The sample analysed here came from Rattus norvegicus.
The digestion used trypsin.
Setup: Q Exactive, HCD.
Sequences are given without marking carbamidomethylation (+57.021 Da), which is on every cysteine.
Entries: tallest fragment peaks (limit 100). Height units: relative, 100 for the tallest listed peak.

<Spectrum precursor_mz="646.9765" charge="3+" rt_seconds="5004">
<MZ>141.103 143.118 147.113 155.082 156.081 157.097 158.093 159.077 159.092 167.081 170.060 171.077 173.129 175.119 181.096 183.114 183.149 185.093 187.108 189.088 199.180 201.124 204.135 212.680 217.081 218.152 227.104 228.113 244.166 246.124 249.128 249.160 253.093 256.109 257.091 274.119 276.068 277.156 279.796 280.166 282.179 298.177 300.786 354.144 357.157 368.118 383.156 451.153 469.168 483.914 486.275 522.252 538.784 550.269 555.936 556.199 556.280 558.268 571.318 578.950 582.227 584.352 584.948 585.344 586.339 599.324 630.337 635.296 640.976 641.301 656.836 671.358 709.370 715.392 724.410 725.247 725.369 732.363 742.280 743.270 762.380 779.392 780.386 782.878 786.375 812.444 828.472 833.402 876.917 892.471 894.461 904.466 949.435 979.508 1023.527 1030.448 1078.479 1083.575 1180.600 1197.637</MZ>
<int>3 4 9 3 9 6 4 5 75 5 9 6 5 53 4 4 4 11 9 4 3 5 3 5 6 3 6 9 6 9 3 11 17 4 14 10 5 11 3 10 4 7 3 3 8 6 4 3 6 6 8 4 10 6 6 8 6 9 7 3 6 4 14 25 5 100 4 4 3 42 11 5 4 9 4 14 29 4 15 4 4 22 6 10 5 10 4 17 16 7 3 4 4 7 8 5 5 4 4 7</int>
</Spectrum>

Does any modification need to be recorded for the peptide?
No, nothing to report.

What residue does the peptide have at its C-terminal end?
Arginine (R).

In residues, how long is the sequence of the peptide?
Peptide length = 16 residues.

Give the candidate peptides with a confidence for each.
WSTDHDPEMVRPALER
Confidence in the match: 99%
Other possibilities: nothing close

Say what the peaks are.
m/z 175.119: y1
m/z 585.344: y5
m/z 486.275: y8^2
m/z 1197.637: y10
m/z 599.324: y10^2
m/z 656.836: y11^2
m/z 725.369: y12^2
m/z 782.878: y13^2
m/z 522.252: y13^3
m/z 833.402: y14^2
m/z 555.936: y14^3
m/z 876.917: y15^2
m/z 584.948: y15^3
m/z 274.119: b2
m/z 742.280: b6
m/z 158.093: y1-NH3
m/z 724.410: y6-NH3
m/z 1083.575: y9-NH3
m/z 1180.600: y10-NH3
m/z 256.109: b2-H2O
m/z 357.157: b3-H2O
m/z 246.124: a2
m/z 640.976: prec-H2O^3
m/z 641.301: prec-NH3^3
m/z 171.077: internal ST-H2O
m/z 189.088: internal ST
m/z 217.081: internal TD
m/z 227.104: internal PE
m/z 253.093: internal DH
m/z 282.179: internal PAL
m/z 368.118: internal DHD
m/z 469.168: internal TDHD
m/z 159.092: imm W